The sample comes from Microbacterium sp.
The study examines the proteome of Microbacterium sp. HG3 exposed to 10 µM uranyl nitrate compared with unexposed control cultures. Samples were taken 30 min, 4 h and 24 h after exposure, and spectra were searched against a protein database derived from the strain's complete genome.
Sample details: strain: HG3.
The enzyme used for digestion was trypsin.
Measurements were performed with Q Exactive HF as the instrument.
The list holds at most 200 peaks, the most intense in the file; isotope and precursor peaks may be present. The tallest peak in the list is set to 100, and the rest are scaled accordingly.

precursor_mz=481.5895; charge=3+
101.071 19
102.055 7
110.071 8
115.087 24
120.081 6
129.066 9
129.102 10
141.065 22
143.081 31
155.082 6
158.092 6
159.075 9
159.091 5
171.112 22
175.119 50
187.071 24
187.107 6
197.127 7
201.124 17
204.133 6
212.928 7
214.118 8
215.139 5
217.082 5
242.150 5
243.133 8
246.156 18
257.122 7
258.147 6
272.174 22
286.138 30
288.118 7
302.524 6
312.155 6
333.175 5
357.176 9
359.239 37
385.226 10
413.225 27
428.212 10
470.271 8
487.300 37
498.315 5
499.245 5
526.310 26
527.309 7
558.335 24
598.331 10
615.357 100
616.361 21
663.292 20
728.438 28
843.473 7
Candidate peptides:
  ADVAAATDLGAQLAR (0.99)
Calculated monoisotopic mass: 1441.7525 Da | Error: -4.0 ppm | Share of listed intensity explained: 69% | From protein: Uncharacterized protein (MLI01_19970, A0A4Y4B8R6) | Location: 153-167 | Precursor neutral mass: 1441.747 Da | Stretches of unproven order: A1-D2
Ion assignments: 175.119 (y_1), 246.156 (y_2), 359.239 (y_3), 487.300 (y_4), 558.335 (y_5), 615.357 (y_6), 728.438 (y_7), 843.473 (y_8), 187.071 (b_2), 286.138 (b_3), 357.176 (b_4), 428.212 (b_5), 499.245 (b_6), 158.092 (y_1-NH3), 470.271 (y_4-NH3), 598.331 (y_6-NH3), 159.075 (a_2), 258.147 (a_3), 115.087 (AA-CO internal), 129.066 (GA internal), 143.081 (AA internal), 171.112 (VA internal), 214.118 (AAA internal), 217.082 (TD internal), 242.150 (QL internal), 257.122 (GAQ internal), 288.118 (ATD internal), 101.071 (Q immonium), 616.361 (y_6 isotope)